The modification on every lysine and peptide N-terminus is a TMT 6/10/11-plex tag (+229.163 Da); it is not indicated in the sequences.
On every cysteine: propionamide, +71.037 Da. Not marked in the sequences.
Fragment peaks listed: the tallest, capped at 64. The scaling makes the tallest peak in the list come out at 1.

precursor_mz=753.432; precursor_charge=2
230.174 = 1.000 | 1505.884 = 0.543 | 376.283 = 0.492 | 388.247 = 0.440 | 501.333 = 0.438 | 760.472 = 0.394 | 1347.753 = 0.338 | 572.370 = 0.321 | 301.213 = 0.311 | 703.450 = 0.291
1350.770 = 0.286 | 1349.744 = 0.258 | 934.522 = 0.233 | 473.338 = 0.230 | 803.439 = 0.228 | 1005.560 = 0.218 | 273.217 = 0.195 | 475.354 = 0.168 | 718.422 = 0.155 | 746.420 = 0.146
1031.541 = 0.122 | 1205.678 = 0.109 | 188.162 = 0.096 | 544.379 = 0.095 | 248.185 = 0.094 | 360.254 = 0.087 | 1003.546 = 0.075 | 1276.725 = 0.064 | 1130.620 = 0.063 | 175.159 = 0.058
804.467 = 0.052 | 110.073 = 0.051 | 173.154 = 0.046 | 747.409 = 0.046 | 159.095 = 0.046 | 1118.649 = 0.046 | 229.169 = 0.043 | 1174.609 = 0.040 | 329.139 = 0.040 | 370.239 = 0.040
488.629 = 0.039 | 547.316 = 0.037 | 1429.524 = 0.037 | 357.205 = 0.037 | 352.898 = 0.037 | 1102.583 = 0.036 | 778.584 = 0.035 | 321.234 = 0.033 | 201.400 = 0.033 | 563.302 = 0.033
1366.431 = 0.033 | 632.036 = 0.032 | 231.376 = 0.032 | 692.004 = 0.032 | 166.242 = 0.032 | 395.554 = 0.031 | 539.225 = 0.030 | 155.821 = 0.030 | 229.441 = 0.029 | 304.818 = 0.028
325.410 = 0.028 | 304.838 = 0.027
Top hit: ASLACGPMVK
Posterior probability: 0.99
PTMs: only the fixed ones
Matched intensity: 74%
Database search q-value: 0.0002
From protein: Cytoplasmic dynein 1 heavy chain 1 (Dync1h1, Q9JHU4)
Organism: Mus musculus
Neutral mass: 1504.849 Da
Residues the ladder does not order: P7-M8
Explained peaks:
376.28: y1
475.35: y2
703.45: y4
760.47: y5
934.52: y6
1005.56: y7
1118.65: y8
1205.68: y9
301.21: b1
388.25: b2
501.33: b3
572.37: b4
746.42: b5
803.44: b6
1031.54: b8
1130.62: b9
370.24: b2-H2O
273.22: a1
360.25: a2
473.34: a3
544.38: a4
718.42: a5
1003.55: a8
1505.88: precursor
230.17: whole tag

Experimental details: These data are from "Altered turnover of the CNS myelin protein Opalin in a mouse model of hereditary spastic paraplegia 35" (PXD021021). Biological source: Mus musculus. Conditions of this sample: material: brain myelin; mixed conditions: wild type and FA2H knockout at 6, 13 and 17 months. Digestion of the proteins employed trypsin. Instrument of acquisition: LTQ Orbitrap Velos. The peak lists were processed by MaxQuant, which moves fragments of known charge to their 1+ m/z.